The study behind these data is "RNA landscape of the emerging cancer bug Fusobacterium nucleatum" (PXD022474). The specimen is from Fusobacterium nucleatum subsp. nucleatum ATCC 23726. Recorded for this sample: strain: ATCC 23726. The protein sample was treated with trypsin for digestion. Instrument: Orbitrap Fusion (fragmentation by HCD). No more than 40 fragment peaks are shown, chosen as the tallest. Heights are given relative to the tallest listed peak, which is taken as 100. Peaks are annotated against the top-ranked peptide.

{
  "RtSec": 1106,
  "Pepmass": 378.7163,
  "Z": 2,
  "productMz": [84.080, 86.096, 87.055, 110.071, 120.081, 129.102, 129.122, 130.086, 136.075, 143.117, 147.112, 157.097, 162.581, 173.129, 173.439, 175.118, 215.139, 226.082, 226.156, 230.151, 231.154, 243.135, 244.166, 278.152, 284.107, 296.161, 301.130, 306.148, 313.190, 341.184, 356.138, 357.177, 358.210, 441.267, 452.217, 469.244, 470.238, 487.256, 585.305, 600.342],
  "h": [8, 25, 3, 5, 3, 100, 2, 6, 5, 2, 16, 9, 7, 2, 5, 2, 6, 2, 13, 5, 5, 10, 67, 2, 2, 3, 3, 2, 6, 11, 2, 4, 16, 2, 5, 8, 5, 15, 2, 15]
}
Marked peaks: imm K-NH3 at 84.080, imm L/I at 86.096, imm N at 87.055, a2 at 129.102, y1-NH3 at 130.086, y1 at 147.112, b2 at 157.097, internal IE-CO at 215.139, y2-H2O at 226.156, internal IE at 243.135, y2 at 244.166, y3-NH3 at 341.184, internal IEN at 357.177, y3 at 358.210, y4-H2O at 469.244, y4 at 487.256, y5 at 600.342
Ranked matches:
1. GVIENPK - 0.80
2. GVLENPK - 0.15
Observed mass: 755.418 Da